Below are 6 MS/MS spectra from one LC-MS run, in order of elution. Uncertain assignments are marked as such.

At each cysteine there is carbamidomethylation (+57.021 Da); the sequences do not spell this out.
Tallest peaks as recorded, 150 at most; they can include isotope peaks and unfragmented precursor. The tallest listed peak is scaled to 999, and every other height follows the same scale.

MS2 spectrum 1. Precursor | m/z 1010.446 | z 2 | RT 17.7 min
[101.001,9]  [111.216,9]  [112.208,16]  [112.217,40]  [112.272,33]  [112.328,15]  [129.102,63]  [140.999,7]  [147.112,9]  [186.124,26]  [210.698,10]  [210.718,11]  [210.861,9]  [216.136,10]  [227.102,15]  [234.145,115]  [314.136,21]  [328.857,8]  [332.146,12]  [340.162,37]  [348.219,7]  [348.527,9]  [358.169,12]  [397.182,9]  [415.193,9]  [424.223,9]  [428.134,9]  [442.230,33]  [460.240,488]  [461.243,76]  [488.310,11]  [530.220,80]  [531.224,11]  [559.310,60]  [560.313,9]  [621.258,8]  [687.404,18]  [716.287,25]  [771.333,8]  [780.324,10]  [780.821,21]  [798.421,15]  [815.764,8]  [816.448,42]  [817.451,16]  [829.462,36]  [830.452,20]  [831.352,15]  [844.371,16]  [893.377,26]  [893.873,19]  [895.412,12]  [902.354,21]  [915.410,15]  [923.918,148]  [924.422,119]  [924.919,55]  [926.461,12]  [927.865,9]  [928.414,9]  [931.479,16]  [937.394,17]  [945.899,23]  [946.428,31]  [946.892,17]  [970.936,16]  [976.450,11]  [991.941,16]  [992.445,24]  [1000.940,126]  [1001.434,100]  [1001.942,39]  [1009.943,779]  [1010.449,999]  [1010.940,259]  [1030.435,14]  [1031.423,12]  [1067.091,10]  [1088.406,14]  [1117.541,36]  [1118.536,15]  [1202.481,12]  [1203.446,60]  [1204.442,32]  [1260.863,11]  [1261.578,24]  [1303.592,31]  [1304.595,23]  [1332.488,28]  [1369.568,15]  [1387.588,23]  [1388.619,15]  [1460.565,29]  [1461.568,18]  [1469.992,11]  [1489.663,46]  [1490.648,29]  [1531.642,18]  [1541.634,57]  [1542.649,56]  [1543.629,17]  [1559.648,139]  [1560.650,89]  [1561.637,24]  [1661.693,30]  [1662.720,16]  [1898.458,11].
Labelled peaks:
* 1010.449 = p²⁺ 13C
* 1009.943 = p²⁺
* 460.240 = y(4)
* 923.918 = y(18)²⁺
* 1559.648 = b(16)
* 1000.940 = p-H2O²⁺
* 924.422 = y(18)²⁺ 13C
* 234.145 = y(2)
* 1001.434 = p-H2O²⁺ 13C
* 1560.650 = b(16) 13C
* 530.220 = b(6)
* 461.243 = y(4) 13C
* 129.102 = y(1)-H2O
* 1203.446 = b(13)
* 559.310 = y(5)
* 1541.634 = b(16)-H2O
* 1542.649 = b(16)-H2O 13C
* 924.919 = y(18)²⁺ 13C2
* 1489.663 = y(14)
* 816.448 = y(7)
* 1001.942 = p-H2O²⁺ 13C2
* 340.162 = b(4)-H2O
* 1117.541 = y(10)
* 442.230 = y(4)-H2O
* 1204.442 = b(13) 13C
* 1303.592 = y(12)
* 1661.693 = y(16)
* 1460.565 = b(15)
* 1332.488 = b(14)
* 893.377 = b(18)²⁺
* 186.124 = int(GK)
* 716.287 = b(8)
* 1304.595 = y(12) 13C
* 780.821 = b(16)²⁺ 13C
* 314.136 = int(PES)
* 902.354 = b(10)
* 893.873 = b(18)²⁺ 13C
* 687.404 = y(6)
* 1531.642 = a(16)
* 1461.568 = b(15) 13C
* 817.451 = y(7) 13C
* 931.479 = y(8)
* 915.410 = y(18)-NH3²⁺
* 831.352 = y(16)²⁺
* 227.102 = int(PE)
* 798.421 = y(7)-H2O
* 1118.536 = y(10) 13C
* 1088.406 = b(12)
* 895.412 = y(17)²⁺
* 358.169 = b(4)
* 531.224 = b(6) 13C
* 216.136 = y(2)-H2O
* 780.324 = b(16)²⁺
* 397.182 = b(5)-H2O
* 415.193 = b(5)
* 147.112 = y(1)
* 560.313 = y(5) 13C
* 771.333 = b(16)-H2O²⁺
Sequence: GDGKGDGEGEGEDEKVPESK picked at isotope +1, 0.99
Monoisotopic mass: 2017.8712 Da

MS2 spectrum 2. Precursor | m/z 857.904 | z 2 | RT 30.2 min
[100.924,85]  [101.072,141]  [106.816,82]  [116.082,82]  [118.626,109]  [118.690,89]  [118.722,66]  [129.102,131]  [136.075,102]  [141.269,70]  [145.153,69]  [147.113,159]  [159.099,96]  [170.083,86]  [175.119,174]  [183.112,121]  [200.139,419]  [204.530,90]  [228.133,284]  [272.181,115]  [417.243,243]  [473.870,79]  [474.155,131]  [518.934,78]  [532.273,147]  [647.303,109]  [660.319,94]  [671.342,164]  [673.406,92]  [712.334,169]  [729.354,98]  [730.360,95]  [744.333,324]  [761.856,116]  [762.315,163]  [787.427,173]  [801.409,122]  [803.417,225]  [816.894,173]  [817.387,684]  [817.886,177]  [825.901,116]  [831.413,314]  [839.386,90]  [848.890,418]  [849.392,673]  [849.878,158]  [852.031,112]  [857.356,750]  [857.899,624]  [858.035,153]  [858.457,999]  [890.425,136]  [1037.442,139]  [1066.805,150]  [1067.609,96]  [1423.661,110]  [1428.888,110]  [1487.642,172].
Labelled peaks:
* 849.392 = p-NH3²⁺
* 857.899 = p²⁺
* 200.139 = a(2)
* 848.890 = p-H2O²⁺
* 744.333 = y(13)²⁺
* 228.133 = b(2)
* 417.243 = y(4)
* 1487.642 = y(13)
* 712.334 = y(13)-CH4SO²⁺
* 762.315 = y(7)
* 147.113 = y(1)
* 532.273 = y(5)
* 101.072 = a(1)
* 1037.442 = y(9)
* 890.425 = y(8)
* 129.102 = y(1)-H2O
* 825.901 = p-CH4SO²⁺
* 1423.661 = y(13)-CH4SO
* 647.303 = y(6)
* 136.075 = immonium Y
* 660.319 = b(6)-H2O
Sequence: QVSYTVM(ox)KDDN(deam)GNVK, 0.99
Monoisotopic mass: 1713.7880 Da

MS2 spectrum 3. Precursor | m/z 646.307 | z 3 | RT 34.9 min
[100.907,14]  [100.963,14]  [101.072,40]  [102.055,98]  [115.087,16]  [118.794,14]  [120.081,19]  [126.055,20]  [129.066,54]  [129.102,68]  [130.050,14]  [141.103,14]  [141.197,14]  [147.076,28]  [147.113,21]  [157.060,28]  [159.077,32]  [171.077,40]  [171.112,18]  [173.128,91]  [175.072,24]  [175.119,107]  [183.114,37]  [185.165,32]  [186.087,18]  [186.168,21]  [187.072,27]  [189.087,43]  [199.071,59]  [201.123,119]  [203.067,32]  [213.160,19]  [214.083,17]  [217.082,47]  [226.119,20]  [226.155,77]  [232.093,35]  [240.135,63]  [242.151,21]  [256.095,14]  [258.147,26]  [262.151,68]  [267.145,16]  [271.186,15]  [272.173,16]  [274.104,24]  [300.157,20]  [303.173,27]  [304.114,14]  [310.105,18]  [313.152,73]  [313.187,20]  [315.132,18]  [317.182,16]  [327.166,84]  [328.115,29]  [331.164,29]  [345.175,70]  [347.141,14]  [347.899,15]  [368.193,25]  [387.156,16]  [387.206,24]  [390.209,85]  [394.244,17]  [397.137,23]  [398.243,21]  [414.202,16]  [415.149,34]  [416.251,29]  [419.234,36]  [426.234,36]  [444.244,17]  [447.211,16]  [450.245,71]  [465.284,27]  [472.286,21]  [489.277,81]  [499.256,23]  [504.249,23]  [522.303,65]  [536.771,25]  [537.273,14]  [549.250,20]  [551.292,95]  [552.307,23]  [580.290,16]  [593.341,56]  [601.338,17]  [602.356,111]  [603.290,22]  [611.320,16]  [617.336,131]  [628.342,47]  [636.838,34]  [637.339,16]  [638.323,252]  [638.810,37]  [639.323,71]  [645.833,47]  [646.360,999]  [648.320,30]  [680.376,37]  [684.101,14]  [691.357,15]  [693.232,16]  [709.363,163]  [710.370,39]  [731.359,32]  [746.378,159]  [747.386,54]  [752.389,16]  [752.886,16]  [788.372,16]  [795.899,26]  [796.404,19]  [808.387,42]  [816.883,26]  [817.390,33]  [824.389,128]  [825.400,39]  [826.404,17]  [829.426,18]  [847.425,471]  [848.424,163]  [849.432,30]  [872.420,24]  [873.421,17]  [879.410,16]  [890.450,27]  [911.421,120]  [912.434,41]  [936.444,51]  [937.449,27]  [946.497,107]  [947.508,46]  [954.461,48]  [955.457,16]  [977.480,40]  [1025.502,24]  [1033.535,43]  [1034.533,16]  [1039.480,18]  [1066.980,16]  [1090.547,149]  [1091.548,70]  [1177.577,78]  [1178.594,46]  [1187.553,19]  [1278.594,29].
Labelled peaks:
* 638.323 = y(5)
* 709.363 = y(6)
* 824.389 = y(7)
* 911.421 = y(8)
* 175.119 = y(1)
* 102.055 = a(1)
* 551.292 = y(4)
* 450.245 = y(3)
* 639.323 = y(5) 13C
* 522.303 = int(PKPAAG)
* 240.135 = int(PAA)
* 199.071 = b(2)-H2O
* 936.444 = b(10)-H2O
* 954.461 = b(10)
* 217.082 = b(2)
* 189.087 = a(2)
* 808.387 = b(8)-H2O
* 101.072 = immonium Q
* 710.370 = y(6) 13C
* 825.400 = y(7) 13C
* 415.149 = b(4)-H2O
* 1278.594 = y(13)
* 328.115 = b(3)-H2O
* 465.284 = int(PKPAA)
* 303.173 = y(2)
* 937.449 = b(10)-H2O 13C
* 795.899 = y(16)²⁺
* 368.193 = int(PAAGA)
* 274.104 = int(ASD)
* 1025.502 = b(11)
* 504.249 = b(11)-H2O²⁺
* 313.187 = int(SPK)
* 796.404 = y(16)²⁺ 13C
* 120.081 = immonium F
* 1039.480 = y(10)
* 826.404 = y(7) 13C2
* 394.244 = int(PKPA)
* 752.389 = y(15)²⁺
* 752.886 = y(15)²⁺ 13C
* 447.211 = y(8)-H2O²⁺
* 955.457 = b(10) 13C
* 267.145 = y(4)-H2O²⁺
* 879.410 = b(9)-H2O
* 691.357 = y(6)-H2O
* 256.095 = int(ASD-H2O)
* 304.114 = int(SES)
Sequence: ESESPKPAAGASDASTFQR picked at isotope +1, 0.99
Monoisotopic mass: 1934.8970 Da

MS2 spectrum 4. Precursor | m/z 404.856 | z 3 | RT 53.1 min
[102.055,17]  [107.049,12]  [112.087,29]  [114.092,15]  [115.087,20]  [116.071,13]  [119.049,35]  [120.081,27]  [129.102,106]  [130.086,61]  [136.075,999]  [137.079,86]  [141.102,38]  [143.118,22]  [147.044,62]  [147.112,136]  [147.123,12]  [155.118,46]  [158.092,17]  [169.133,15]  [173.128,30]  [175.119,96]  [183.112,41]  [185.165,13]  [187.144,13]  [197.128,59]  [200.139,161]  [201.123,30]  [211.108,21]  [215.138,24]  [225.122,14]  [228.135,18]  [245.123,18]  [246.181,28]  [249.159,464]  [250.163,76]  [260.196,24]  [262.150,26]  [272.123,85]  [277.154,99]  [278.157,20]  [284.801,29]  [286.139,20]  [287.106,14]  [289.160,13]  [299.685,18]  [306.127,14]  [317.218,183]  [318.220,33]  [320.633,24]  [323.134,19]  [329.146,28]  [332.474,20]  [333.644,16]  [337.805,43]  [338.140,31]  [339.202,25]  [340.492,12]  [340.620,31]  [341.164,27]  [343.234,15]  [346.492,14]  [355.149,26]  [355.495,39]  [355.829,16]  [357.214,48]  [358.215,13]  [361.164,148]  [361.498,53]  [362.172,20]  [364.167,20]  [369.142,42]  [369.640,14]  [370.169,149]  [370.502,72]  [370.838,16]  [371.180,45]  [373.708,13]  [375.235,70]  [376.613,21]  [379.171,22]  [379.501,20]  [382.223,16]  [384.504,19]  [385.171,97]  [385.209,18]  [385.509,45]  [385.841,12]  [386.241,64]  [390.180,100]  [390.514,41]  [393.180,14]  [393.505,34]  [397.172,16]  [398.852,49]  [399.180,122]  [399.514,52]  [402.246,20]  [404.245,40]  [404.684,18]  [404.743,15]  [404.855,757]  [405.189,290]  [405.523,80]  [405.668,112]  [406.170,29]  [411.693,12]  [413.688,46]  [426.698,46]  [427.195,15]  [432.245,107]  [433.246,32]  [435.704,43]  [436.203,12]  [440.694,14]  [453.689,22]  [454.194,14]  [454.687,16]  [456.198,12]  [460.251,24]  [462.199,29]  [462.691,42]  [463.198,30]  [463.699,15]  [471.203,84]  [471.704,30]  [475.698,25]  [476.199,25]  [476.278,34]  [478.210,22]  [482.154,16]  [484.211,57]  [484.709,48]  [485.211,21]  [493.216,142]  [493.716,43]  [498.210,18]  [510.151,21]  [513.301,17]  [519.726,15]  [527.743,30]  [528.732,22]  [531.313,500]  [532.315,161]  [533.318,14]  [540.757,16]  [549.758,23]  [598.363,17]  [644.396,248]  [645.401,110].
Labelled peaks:
* 404.855 = p³⁺
* 405.189 = p³⁺ 13C
* 200.139 = a(2)
* 493.216 = y(8)²⁺
* 399.180 = p-NH3³⁺
* 175.119 = y(1)
* 405.523 = p³⁺ 13C2
* 375.235 = y(3)
* 484.211 = y(8)-H2O²⁺
* 399.514 = p-NH3³⁺ 13C
* 398.852 = p-H2O³⁺
* 484.709 = y(8)-H2O²⁺ 13C
* 426.698 = y(7)-H2O²⁺
* 493.716 = y(8)²⁺ 13C
* 435.704 = y(7)²⁺
* 476.278 = y(4)
* 112.087 = immonium R-NH3
* 329.146 = y(8)³⁺
* 262.150 = y(2)
* 549.758 = y(9)²⁺
* 510.151 = b(4)
* 211.108 = b(2)-NH3
* 485.211 = y(8)-H2O²⁺ 13C2
* 245.123 = y(2)-NH3
* 228.135 = b(2)
* 158.092 = y(1)-NH3
* 540.757 = y(9)-H2O²⁺
* 482.154 = a(4)
* 427.195 = y(7)-H2O²⁺ 13C
* 436.203 = y(7)²⁺ 13C
Sequence: NIDEINTLSR with a calcium ion in place of two protons (+37.947 Da); the site is not settled, 0.75

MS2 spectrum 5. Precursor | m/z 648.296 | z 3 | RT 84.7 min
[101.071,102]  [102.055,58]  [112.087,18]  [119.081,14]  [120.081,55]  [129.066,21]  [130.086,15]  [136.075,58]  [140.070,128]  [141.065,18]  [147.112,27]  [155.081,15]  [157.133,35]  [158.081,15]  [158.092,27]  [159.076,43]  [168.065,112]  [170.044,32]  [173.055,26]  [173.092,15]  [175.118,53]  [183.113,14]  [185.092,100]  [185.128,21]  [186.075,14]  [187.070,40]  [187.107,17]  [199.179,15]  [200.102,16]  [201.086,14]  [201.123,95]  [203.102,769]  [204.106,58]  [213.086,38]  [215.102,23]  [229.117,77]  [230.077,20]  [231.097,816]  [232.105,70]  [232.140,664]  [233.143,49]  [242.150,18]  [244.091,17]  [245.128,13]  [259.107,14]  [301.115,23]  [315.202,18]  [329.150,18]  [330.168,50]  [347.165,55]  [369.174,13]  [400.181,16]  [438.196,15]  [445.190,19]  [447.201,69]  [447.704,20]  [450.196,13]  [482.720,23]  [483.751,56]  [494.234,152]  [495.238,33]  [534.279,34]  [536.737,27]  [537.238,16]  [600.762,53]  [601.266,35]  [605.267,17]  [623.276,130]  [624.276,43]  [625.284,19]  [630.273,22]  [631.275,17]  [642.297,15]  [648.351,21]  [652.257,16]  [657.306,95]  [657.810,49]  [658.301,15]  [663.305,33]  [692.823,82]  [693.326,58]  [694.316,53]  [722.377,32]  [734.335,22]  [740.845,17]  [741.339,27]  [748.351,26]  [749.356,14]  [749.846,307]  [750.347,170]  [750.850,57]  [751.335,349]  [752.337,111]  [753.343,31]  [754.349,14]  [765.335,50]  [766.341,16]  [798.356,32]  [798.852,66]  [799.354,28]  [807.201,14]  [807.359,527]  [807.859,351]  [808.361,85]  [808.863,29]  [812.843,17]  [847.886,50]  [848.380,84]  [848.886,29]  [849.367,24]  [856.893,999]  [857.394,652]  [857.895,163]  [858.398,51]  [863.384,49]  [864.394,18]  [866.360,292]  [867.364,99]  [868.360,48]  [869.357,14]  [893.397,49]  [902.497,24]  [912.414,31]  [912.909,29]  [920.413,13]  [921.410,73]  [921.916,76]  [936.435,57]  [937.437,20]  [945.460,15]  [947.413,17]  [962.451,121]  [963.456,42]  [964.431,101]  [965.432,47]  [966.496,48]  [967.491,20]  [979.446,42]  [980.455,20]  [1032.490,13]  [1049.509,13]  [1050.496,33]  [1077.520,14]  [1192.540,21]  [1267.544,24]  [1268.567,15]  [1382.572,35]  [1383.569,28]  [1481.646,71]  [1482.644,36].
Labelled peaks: none made
Sequence: unassigned

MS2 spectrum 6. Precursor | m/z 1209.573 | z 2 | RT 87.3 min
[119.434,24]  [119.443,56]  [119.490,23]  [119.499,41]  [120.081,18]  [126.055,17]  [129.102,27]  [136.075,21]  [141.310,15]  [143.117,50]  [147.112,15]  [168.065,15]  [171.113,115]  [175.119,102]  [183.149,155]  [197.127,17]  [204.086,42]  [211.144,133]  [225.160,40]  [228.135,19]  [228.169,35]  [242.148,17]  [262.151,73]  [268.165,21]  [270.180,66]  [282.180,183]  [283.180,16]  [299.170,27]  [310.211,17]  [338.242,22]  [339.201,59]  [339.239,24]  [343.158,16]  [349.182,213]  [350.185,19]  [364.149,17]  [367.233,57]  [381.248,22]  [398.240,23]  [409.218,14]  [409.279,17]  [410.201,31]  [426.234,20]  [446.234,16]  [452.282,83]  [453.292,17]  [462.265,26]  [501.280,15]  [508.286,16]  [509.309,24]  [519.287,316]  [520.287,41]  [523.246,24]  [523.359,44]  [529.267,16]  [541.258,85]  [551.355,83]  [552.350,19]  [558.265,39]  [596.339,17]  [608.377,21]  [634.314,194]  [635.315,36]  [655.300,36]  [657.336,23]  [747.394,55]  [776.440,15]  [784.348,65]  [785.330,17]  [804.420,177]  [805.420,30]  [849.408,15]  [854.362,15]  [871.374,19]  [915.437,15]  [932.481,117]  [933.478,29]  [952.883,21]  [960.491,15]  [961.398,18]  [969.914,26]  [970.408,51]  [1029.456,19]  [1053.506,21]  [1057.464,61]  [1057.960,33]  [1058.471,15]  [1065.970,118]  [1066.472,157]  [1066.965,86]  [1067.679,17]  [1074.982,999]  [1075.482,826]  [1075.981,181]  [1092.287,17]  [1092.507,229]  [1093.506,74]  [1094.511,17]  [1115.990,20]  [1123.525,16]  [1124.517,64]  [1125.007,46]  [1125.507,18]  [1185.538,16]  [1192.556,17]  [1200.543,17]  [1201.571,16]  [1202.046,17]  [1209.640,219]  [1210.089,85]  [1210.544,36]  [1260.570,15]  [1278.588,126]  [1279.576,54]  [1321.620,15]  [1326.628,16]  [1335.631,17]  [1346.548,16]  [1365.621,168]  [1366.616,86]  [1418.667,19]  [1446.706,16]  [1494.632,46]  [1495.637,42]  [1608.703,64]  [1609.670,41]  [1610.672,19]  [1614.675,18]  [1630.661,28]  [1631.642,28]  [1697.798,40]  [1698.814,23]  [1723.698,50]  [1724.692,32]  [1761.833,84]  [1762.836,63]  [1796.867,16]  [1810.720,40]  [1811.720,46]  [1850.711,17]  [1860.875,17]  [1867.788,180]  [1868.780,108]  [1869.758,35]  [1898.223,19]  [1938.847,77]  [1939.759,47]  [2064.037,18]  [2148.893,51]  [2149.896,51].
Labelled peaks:
* 1074.982 = y(20)²⁺
* 1075.482 = y(20)²⁺ 13C
* 519.287 = y(5)
* 1092.507 = y(10)
* 349.182 = y(3)
* 634.314 = y(6)
* 282.180 = int(PLA)
* 1075.981 = y(20)²⁺ 13C2
* 1867.788 = y(17)
* 804.420 = y(8)
* 1365.621 = y(12)
* 1066.472 = y(20)-H2O²⁺ 13C
* 183.149 = int(PL-CO)
* 211.144 = int(PL)
* 1278.588 = y(11)
* 1065.970 = y(20)-H2O²⁺
* 932.481 = y(9)
* 171.113 = b(2)
* 1868.780 = y(17) 13C
* 175.119 = y(1)
* 1366.616 = y(12) 13C
* 1066.965 = y(20)-H2O²⁺ 13C2
* 541.258 = int(PLAGSN(deam))
* 551.355 = b(6)
* 1093.506 = y(10) 13C
* 262.151 = y(2)
* 270.180 = b(3)
* 1608.703 = y(14)
* 1124.517 = y(21)²⁺
* 339.201 = int(PLAG)
* 367.233 = b(4)
* 747.394 = y(7)
* 970.408 = y(18)²⁺ 13C
* 143.117 = a(2)
* 523.359 = a(6)
* 520.287 = y(5) 13C
* 635.315 = y(6) 13C
* 805.420 = y(8) 13C
* 933.478 = y(9) 13C
* 299.170 = int(QGL)
* 462.265 = y(4)
* 969.914 = y(18)²⁺
* 339.239 = a(4)
* 381.248 = int(VPLA)
* 608.377 = b(7)
* 426.234 = int(PLAGS)
* 350.185 = y(3) 13C
* 961.398 = y(18)-NH3²⁺
* 197.127 = int(VP)
* 1094.511 = y(10) 13C2
* 310.211 = int(LVP)
* 242.148 = int(LAG)
* 1123.525 = b(12)-NH3
* 1326.628 = b(13)
* 501.280 = y(5)-H2O
* 1260.570 = y(11)-H2O
Sequence: GLVPLAGSN(deam)NESWCQGLDGLSSR, 0.80; GLVPLAGSNN(deam)ESWCQGLDGLSSR, 0.15
The site of the modification is ambiguous.

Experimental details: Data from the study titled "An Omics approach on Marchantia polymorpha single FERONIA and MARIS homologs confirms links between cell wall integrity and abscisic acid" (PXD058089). The biological source of the sample is Marchantia polymorpha. Sample conditions: run type: fraction series; material: thallus with rhizoids; pooled conditions: Tak-1, Tak-2, Mpfer-1, Mpmri-1; extract: strong cation exchange fractionation; fraction: SCX fraction 5. Proteins were proteolysed with trypsin. Instrument = Q Exactive Plus; fragmentation = HCD.